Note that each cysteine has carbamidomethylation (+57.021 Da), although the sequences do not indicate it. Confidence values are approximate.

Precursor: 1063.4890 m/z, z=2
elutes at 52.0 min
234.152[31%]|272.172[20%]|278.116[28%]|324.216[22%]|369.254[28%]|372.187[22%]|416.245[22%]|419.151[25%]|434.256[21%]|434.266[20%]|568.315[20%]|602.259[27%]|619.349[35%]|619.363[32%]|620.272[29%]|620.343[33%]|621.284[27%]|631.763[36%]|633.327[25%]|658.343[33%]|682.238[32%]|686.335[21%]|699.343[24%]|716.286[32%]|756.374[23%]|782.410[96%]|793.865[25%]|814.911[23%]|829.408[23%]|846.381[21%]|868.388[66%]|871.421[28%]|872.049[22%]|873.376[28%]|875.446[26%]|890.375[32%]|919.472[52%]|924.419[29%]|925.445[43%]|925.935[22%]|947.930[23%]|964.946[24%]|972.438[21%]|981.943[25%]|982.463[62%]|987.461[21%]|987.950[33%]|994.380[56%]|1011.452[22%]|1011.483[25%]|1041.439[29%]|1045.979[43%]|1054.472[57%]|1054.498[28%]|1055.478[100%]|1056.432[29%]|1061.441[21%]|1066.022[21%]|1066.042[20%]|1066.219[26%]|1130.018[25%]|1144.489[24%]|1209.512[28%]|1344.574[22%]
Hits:
#1 YNLNDEEDLTHYGQSLSK 99%
Calculated mass: 2124.9600 Da
Explained intensity: 26%
Cleavages seen: 9 of 17
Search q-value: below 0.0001
Peaks accounted for:
234.152[31%] unassigned|272.172[20%] unassigned|278.116[28%] b2|324.216[22%] unassigned|369.254[28%] unassigned|372.187[22%] unassigned|416.245[22%] y4-H2O|419.151[25%] unassigned|434.256[21%] unassigned|434.266[20%] y4|568.315[20%] unassigned|602.259[27%] b5-H2O|619.349[35%] y6|619.363[32%] unassigned|620.272[29%] b5|620.343[33%] unassigned|621.284[27%] unassigned|631.763[36%] unassigned|633.327[25%] unassigned|658.343[33%] unassigned|682.238[32%] unassigned|686.335[21%] unassigned|699.343[24%] unassigned|716.286[32%] unassigned|756.374[23%] unassigned|782.410[96%] y7|793.865[25%] unassigned|814.911[23%] unassigned|829.408[23%] unassigned|846.381[21%] unassigned|868.388[66%] y15++|871.421[28%] unassigned|872.049[22%] unassigned|873.376[28%] unassigned|875.446[26%] unassigned|890.375[32%] b15++|919.472[52%] y8|924.419[29%] unassigned|925.445[43%] unassigned|925.935[22%] unassigned|947.930[23%] unassigned|964.946[24%] unassigned|972.438[21%] unassigned|981.943[25%] y17++|982.463[62%] unassigned|987.461[21%] unassigned|987.950[33%] unassigned|994.380[56%] unassigned|1011.452[22%] unassigned|1011.483[25%] unassigned|1041.439[29%] unassigned|1045.979[43%] unassigned|1054.472[57%] precursor-H2O++|1054.498[28%] unassigned|1055.478[100%] unassigned|1056.432[29%] unassigned|1061.441[21%] unassigned|1066.022[21%] unassigned|1066.042[20%] unassigned|1066.219[26%] unassigned|1130.018[25%] unassigned|1144.489[24%] unassigned|1209.512[28%] unassigned|1344.574[22%] b11

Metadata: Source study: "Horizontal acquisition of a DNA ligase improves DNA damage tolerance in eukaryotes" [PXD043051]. Taxon: Adineta vaga. Recorded for this sample: material: whole animal soluble protein extract. The peptides result from digestion with trypsin. MS used: timsTOF Pro.